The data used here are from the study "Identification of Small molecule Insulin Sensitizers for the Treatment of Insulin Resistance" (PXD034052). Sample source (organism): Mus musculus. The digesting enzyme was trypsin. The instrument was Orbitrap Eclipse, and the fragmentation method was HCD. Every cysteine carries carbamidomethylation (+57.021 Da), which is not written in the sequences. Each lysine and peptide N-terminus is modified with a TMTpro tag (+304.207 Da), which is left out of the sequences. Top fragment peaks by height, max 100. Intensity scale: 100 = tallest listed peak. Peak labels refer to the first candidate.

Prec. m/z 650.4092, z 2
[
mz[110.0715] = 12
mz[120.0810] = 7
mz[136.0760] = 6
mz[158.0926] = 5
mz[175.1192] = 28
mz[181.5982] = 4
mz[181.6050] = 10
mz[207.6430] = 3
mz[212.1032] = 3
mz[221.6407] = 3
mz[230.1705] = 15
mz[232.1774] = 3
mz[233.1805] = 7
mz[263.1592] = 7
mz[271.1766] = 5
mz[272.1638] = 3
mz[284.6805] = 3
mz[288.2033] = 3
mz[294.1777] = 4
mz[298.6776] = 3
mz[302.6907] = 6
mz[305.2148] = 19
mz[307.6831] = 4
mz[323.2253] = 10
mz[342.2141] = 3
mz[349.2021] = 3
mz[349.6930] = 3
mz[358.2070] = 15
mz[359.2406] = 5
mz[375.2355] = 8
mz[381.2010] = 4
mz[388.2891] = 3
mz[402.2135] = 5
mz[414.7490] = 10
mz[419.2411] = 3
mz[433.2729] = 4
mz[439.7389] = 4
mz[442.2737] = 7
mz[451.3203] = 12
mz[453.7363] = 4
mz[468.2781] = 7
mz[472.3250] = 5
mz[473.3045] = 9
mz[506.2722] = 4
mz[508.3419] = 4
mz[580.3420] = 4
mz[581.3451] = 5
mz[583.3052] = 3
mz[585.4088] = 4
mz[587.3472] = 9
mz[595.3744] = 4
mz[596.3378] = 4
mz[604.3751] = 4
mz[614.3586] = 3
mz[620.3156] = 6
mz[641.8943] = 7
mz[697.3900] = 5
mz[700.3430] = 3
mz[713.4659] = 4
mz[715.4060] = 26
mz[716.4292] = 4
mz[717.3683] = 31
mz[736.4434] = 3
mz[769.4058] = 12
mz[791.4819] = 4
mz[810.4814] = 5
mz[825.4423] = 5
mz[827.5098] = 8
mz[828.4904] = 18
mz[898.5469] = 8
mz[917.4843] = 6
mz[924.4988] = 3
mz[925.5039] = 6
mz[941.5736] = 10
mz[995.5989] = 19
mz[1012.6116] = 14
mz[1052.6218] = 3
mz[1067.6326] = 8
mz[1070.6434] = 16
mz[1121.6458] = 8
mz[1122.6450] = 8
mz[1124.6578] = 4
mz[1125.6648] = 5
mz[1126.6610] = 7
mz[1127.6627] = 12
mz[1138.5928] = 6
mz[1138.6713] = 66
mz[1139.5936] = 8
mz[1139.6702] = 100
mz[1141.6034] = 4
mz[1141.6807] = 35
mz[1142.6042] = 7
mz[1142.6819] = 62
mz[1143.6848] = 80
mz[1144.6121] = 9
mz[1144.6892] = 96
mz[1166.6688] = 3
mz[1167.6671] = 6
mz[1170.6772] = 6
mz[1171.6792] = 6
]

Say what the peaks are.
175.1192 = y1; 288.2033 = y2; 359.2406 = y3; 472.3250 = y4; 585.4088 = y5; 713.4659 = y6; 827.5098 = y7; 898.5469 = y8; 473.3045 = b2; 587.3472 = b3; 715.4060 = b4; 828.4904 = b5; 941.5736 = b6; 1012.6116 = b7; 158.0926 = y1-NH3; 271.1766 = y2-NH3; 342.2141 = y3-NH3; 697.3900 = b4-H2O; 810.4814 = b5-H2O; 641.8943 = parent-NH3^2+; 305.2148 = cleaved tag

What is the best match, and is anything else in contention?
PANQLLALR, 0.99

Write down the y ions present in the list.
y1, y2, y3, y4, y5, y6, y7 and y8.

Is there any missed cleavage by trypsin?
Zero missed sites.